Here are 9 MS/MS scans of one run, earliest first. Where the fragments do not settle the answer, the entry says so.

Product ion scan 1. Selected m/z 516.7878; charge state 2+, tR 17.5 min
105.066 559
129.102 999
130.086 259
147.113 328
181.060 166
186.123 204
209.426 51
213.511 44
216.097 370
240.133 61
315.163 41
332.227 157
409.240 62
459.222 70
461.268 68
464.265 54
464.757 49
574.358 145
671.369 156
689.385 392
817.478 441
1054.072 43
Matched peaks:
- 147.11: y1
- 332.23: y3
- 461.27: y4
- 574.36: y5
- 689.39: y6
- 817.48: y7
- 409.24: y7++
- 216.10: b2
- 459.22: b4
- 129.10: y1-H2O
- 130.09: y1-NH3
- 671.37: y6-H2O
- 464.27: y8-H2O++
- 464.76: y8-NH3++
- 186.12: int(GK)
Best candidate: SQKDIEGKK
Confidence: 99%
Not ruled out: nothing close
Matched intensity: 80%
Bond coverage: 6 of 8
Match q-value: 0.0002
Taxon: Homo sapiens

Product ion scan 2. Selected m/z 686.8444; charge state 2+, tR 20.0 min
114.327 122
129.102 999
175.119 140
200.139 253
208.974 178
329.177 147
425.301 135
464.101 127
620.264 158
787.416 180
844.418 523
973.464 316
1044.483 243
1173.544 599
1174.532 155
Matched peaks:
- 175.12: y1
- 787.42: y9
- 844.42: y10
- 973.46: y11
- 1173.54: y13
- 200.14: b2
- 329.18: b3
Best candidate: AKEAEGGAATAGPSR
Confidence: 90%
Not ruled out: nothing close
Matched intensity: 50%
Bond coverage: 6 of 14
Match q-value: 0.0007
Taxon: Homo sapiens

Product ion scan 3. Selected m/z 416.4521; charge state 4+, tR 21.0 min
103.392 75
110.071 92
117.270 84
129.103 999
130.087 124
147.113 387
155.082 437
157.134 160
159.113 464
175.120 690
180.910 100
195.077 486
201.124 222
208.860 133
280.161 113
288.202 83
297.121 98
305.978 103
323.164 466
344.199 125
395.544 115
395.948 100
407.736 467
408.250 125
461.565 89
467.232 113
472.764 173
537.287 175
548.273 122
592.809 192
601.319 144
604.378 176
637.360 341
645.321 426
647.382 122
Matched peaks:
- 175.12: y1
- 344.20: y5++
- 408.25: y6++
- 472.76: y7++
- 537.29: y8++
- 601.32: y9++
- 592.81: y9-NH3++
- 297.12: b3-H2O
Best candidate: QADM[+15.9949]QEEKNRIER
Confidence: 99%
Not ruled out: nothing close
Matched intensity: 21%
Bond coverage: 6 of 12
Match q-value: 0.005
Taxon: Homo sapiens

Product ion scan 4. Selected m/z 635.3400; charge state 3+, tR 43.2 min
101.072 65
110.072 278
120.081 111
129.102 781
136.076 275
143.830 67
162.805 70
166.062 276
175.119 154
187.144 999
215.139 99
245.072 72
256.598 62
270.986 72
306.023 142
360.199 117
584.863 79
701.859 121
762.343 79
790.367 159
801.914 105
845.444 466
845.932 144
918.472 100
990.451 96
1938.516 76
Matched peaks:
- 175.12: y1
- 360.20: y3
- 790.37: y7
- 918.47: y8
- 701.86: y12++
- 801.91: y14++
- 845.44: y15++
- 215.14: b2
- 187.14: a2
- 101.07: Q immonium
Best candidate: TISSLKQEVKDTVDGQR
Confidence: 90%
Not ruled out: nothing close
Matched intensity: 47%
Bond coverage: 7 of 16
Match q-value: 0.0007
Taxon: Homo sapiens

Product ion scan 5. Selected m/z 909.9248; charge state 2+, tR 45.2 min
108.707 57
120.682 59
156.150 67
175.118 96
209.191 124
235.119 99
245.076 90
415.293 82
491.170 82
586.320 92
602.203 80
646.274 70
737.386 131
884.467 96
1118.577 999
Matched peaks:
- 175.12: y1
- 737.39: y6
- 884.47: y7
- 1118.58: y9
- 245.08: b2
- 602.20: b5
- 235.12: int(PH)
Best candidate: DENDQVPHFSQAIYR
Confidence: 90%
Not ruled out: nothing close
Matched intensity: 72%
Bond coverage: 6 of 14
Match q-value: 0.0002
Taxon: Homo sapiens

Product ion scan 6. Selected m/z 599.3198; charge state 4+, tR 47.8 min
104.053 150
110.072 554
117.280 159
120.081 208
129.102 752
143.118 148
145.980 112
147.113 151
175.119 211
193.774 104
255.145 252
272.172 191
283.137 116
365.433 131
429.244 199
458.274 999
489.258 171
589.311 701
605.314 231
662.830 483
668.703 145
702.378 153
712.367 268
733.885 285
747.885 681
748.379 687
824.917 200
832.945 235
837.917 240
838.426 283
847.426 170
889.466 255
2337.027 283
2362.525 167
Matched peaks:
- 175.12: y1
- 272.17: y2
- 458.27: y4
- 589.31: y5
- 838.43: b8
- 605.31: b11++
- 662.83: b12++
- 712.37: b13++
- 747.89: b14++
- 255.15: y2-NH3
- 837.92: b16-H2O++
- 143.12: a2
- 104.05: M immonium
Best candidate: GLDARPEVTRNDVAPTLMSVPR
Confidence: 90%
Not ruled out: nothing close
Matched intensity: 48%
Bond coverage: 9 of 21
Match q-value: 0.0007
Taxon: Homo sapiens

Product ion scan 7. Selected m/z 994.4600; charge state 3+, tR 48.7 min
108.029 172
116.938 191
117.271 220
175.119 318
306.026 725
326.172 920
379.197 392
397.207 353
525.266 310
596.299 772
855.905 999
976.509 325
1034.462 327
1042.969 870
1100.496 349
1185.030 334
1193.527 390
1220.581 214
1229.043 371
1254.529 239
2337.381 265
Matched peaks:
- 175.12: y1
- 855.91: y13++
- 1042.97: y17++
- 1100.50: y18++
- 1193.53: y19++
- 1229.04: y20++
- 326.17: b3
- 397.21: b4
- 525.27: b5
- 596.30: b6
- 1034.46: y17-NH3++
- 1185.03: y19-NH3++
- 379.20: b4-H2O
- 1254.53: b12-NH3
Best candidate: [-17.0265]-QITAQAWDGTTDYQVEETSREREER
Confidence: 90%
Not ruled out: nothing close
Matched intensity: 77%
Bond coverage: 8 of 24
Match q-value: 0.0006
Taxon: Homo sapiens

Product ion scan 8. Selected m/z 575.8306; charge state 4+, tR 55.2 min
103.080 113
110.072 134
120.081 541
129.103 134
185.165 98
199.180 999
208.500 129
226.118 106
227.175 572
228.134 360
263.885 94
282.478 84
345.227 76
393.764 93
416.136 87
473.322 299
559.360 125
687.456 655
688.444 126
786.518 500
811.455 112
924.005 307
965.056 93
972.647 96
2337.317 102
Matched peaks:
- 473.32: y4
- 687.46: y6
- 786.52: y7
- 393.76: y7++
- 811.46: y15++
- 924.01: y17++
- 227.18: b2
- 129.10: y1-H2O
- 199.18: a2
- 226.12: int(PQ)
- 228.13: int(LN)
- 120.08: F immonium
Best candidate: ILLNPQDKDGSFSVVITGLRK
Confidence: 90%
Not ruled out: nothing close
Matched intensity: 78%
Bond coverage: 6 of 20
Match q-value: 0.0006
Taxon: Homo sapiens

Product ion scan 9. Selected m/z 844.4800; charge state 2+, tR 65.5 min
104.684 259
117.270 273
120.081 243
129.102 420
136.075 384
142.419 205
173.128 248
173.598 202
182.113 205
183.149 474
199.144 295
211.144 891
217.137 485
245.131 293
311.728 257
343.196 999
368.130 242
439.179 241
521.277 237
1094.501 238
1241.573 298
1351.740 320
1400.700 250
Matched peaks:
- 343.20: y3
- 245.13: b2
- 521.28: b4
- 217.14: a2
- 136.08: Y immonium
Best candidate: MIYLQVQKLDIPLN
Confidence: 60%
Not ruled out: nothing close

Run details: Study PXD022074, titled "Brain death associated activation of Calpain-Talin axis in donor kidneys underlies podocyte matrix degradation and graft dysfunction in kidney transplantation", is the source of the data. The origin of the sample is Homo sapiens. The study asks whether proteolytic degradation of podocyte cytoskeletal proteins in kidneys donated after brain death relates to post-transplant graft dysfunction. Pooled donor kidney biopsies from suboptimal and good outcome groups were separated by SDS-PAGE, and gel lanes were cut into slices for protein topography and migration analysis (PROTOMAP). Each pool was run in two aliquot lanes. Recorded for this sample: run type: fraction series; material: kidney cortex biopsy, pooled; fraction: gel slice 07. The enzyme used for digestion was trypsin. What were the spectra measured on? Q Exactive HF.